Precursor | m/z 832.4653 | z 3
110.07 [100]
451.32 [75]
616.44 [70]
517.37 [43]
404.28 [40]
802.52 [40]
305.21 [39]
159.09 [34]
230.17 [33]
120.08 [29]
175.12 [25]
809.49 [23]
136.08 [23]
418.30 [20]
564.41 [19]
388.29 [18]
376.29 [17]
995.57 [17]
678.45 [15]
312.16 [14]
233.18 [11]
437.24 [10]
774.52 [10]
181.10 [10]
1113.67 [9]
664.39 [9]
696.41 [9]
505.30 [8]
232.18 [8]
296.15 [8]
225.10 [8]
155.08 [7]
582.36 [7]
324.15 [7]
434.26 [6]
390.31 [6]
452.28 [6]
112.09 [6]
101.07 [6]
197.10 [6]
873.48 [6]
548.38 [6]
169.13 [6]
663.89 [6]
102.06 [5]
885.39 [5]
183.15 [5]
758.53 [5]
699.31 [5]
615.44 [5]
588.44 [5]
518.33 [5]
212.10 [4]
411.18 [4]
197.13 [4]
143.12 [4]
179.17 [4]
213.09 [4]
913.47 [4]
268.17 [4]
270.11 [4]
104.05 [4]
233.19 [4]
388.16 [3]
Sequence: [TMTpro]-VLVWPVDYSHWMNIK[TMTpro]
Assignment confidence: 99%
Modified residues: a TMTpro tag on the N-terminus and a TMTpro tag on K15; Precursor error: +1.9 ppm; Intensity explained: 67%; Cleavages seen: 10 of 14; Protein's organism: Mus musculus; Observed mass: 2494.374 Da; Order not shown by the fragments: P5-D7, Y8-H10
Peaks accounted for: y1 451.32; y2 564.41; y3 678.45; y4 809.49; y5 995.57; b1 404.28; b2 517.37; b3 616.44; b4 802.52; b7 1113.67; a1 376.29; a3 588.44; a4 774.52; internal-PV-CO 169.13; internal-SH-CO 197.10; internal-PV 197.13; internal-SH 225.10; internal-HW-CO 296.15; internal-PVD 312.16; internal-HW 324.15; internal-YSH 388.16; internal-SHW 411.18; internal-PVDYSH 699.31; M immonium 104.05; H immonium 110.07; Y immonium 136.08; W immonium 159.09; tag ion 305.21

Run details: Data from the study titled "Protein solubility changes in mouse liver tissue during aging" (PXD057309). Biological source: Mus musculus. Liver fractions run on short gels, in-gel trypsin digestion, TMT 18-plex labelling, pooled, basic pH reverse-phase offline fractionation, nano C18 acidic LC-MS/MS (90 min) in data-dependent HCD mode. Sample conditions: run type: fraction series; material: liver; fraction: 22. Digestion of the proteins employed trypsin. Spectra were acquired by HCD fragmentation; the instrument was Orbitrap Exploris 480.